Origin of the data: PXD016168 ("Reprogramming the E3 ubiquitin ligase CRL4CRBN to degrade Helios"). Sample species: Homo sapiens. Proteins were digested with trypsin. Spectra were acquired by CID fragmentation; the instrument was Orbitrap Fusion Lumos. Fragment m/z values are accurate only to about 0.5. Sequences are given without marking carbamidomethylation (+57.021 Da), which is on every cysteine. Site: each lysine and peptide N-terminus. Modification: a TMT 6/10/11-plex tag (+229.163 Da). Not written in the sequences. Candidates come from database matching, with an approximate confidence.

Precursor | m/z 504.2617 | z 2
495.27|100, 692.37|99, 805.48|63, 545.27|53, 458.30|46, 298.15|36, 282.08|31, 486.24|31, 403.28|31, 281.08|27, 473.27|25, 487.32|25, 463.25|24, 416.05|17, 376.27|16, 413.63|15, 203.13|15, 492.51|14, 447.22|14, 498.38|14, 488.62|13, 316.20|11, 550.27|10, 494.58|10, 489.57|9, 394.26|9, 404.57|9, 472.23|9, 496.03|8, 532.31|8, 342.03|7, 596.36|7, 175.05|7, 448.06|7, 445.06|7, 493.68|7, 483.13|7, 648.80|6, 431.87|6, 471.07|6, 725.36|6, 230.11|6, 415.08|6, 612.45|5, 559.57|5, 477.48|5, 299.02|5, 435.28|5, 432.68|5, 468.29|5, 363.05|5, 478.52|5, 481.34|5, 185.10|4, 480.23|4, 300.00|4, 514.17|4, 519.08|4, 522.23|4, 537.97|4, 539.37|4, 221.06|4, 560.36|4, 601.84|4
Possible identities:
1) MPSSSGGR (prob. 0.80)
2) PMSSSGGR (prob. 0.10)
The order of two neighbouring residues is in doubt.
Precursor neutral mass: 1006.509 Da
Peak labels for the leading candidate:
495.27,precursor-H2O++
545.27,b3+
458.30,b2+
463.25,y5+
376.27,y4+
550.27,y6+
532.31,y6-H2O+
175.05,y1+